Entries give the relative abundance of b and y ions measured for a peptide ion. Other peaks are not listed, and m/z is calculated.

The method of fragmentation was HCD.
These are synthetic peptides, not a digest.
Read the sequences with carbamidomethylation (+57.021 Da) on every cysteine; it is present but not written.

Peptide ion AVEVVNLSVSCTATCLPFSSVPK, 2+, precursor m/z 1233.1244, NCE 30
147.11 : 600 = y1
171.11 : 3101 = b2
244.17 : 7002 = y2
300.16 : 6499 = b3
343.23 : 600 = y3
399.22 : 8999 = b4
430.27 : 400 = y4
498.29 : 3301 = b5
517.30 : 1400 = y5
612.34 : 1500 = b6
725.42 : 4199 = b7
761.42 : 10000 = y7
812.45 : 600 = b8
874.50 : 2200 = y8
1034.53 : 2200 = y9
1135.58 : 2100 = y10
1206.62 : 700 = y11
1307.67 : 1400 = y12
1467.70 : 1700 = y13
1554.73 : 5298 = y14
1653.80 : 700 = y15
1740.83 : 2200 = y16

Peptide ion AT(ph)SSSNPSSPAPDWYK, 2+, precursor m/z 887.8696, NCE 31
147.11 : 800 = y1
310.18 : 600 = y2
496.26 : 1000 = y3
708.34 : 3899 = y5
779.37 : 400 = y6
876.43 : 5400 = y7
963.46 : 2000 = y8
1050.49 : 1400 = y9
1147.54 : 10000 = y10
1261.58 : 700 = y11
1348.62 : 800 = y12
1435.65 : 400 = y13

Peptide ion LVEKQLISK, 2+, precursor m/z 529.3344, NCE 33
147.11 : 2474 = y1
213.16 : 4021 = b2
234.14 : 6392 = y2
342.20 : 309 = b3
347.23 : 1547 = y3
356.22 : 103 = b6²⁺
358.74 : 721 = y6²⁺
423.26 : 1649 = y7²⁺
460.31 : 1753 = y4
470.30 : 412 = b4
472.79 : 4536 = y8²⁺
588.37 : 2474 = y5
598.36 : 1855 = b5
711.44 : 2886 = b6
716.47 : 3711 = y6
824.52 : 928 = b7
845.51 : 10000 = y7
911.56 : 206 = b8
944.58 : 1855 = y8

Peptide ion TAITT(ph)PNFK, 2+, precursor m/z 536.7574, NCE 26
147.11 : 700 = y1
173.09 : 7202 = b2
286.18 : 1600 = b3
294.18 : 200 = y2
387.22 : 600 = b4
394.17 : 400 = y6²⁺
408.22 : 300 = y3
450.71 : 5498 = y7²⁺
486.23 : 300 = y8²⁺
505.28 : 4900 = y4
686.29 : 1300 = y5
787.34 : 10000 = y6
900.42 : 8799 = y7
971.46 : 1000 = y8

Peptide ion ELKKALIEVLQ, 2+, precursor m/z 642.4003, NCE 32
147.08 : 10000 = y1
243.13 : 2000 = b2
260.16 : 6201 = y2
499.32 : 1200 = b4
570.36 : 700 = b5
683.45 : 1200 = b6
796.53 : 1100 = b7
925.57 : 1200 = b8
1024.64 : 2600 = b9
1137.72 : 1100 = b10

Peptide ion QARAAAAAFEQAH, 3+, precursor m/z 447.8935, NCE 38
156.08 : 10000 = y1
200.10 : 1100 = b2
214.12 : 200 = b4²⁺
227.11 : 3799 = y2
249.64 : 200 = b5²⁺
285.16 : 500 = b6²⁺
316.15 : 200 = y5²⁺
355.17 : 800 = y3
427.24 : 1000 = b4
484.22 : 1400 = y4
498.28 : 1000 = b5
569.32 : 2300 = b6
571.79 : 300 = y11²⁺
631.28 : 900 = y5
640.35 : 3701 = b7
702.32 : 400 = y6
711.39 : 2100 = b8
773.36 : 100 = y7
858.46 : 300 = b9
987.50 : 400 = b10

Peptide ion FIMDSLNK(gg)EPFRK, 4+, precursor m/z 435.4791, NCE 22
147.11 : 500 = y1
261.16 : 2900 = b2
274.17 : 1801 = y4²⁺
344.86 : 400 = y7³⁺
382.55 : 400 = y8³⁺
392.20 : 500 = b3
411.56 : 800 = y9³⁺
459.76 : 2300 = y6²⁺
493.59 : 7300 = y11³⁺
507.23 : 800 = b4
516.78 : 10000 = y7²⁺
531.28 : 1801 = y12³⁺
547.34 : 1600 = y4
573.32 : 1400 = y8²⁺
594.26 : 1899 = b5
616.84 : 3999 = y9²⁺
674.35 : 7202 = y10²⁺
676.38 : 500 = y5
739.87 : 1600 = y11²⁺

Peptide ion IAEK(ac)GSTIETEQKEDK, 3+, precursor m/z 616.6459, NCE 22
147.11 : 400 = y1
185.13 : 2400 = b2
262.14 : 500 = y2
314.17 : 400 = b3
439.22 : 300 = y7²⁺
484.28 : 900 = b4
503.74 : 200 = y8²⁺
560.28 : 100 = y9²⁺
610.80 : 200 = y10²⁺
654.32 : 400 = y11²⁺
682.83 : 4600 = y12²⁺
767.88 : 2500 = y13²⁺
776.38 : 100 = y6
793.90 : 500 = b14²⁺
832.40 : 10000 = y14²⁺
851.41 : 300 = b15²⁺
867.92 : 6201 = y15²⁺
877.43 : 100 = y7
1006.47 : 300 = y8

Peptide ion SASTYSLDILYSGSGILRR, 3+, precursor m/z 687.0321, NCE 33
159.08 : 3701 = b2
175.12 : 1300 = y1
246.11 : 700 = b3
423.25 : 200 = y8²⁺
504.78 : 700 = y9²⁺
561.32 : 1400 = y10²⁺
617.87 : 5298 = y11²⁺
675.38 : 3501 = y12²⁺
731.92 : 3101 = y13²⁺
758.46 : 300 = y7
775.44 : 10000 = y14²⁺
845.50 : 500 = y8
856.97 : 7598 = y15²⁺
907.49 : 3601 = y16²⁺
942.99 : 500 = b18²⁺
951.01 : 7100 = y17²⁺
986.53 : 300 = y18²⁺
1008.56 : 500 = y9
1121.64 : 200 = y10

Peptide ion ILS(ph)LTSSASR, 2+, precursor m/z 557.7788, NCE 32
175.12 : 700 = y1
227.18 : 2600 = b2
262.15 : 400 = y2
333.19 : 500 = y3
394.17 : 1100 = b3
420.22 : 1700 = y4
501.24 : 400 = y9²⁺
507.25 : 5000 = y5
608.30 : 10000 = y6
721.38 : 3401 = y7
888.38 : 4700 = y8
1001.47 : 400 = y9

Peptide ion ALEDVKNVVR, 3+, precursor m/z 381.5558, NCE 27
175.12 : 1100 = y1
185.13 : 2400 = b2
274.19 : 1200 = y2
308.20 : 1600 = y5²⁺
357.73 : 4700 = y6²⁺
373.26 : 1200 = y3
415.25 : 2800 = y7²⁺
479.77 : 10000 = y8²⁺
487.30 : 7100 = y4
536.31 : 5200 = y9²⁺
615.39 : 3799 = y5
714.46 : 1200 = y6
829.49 : 1000 = y7
958.53 : 100 = y8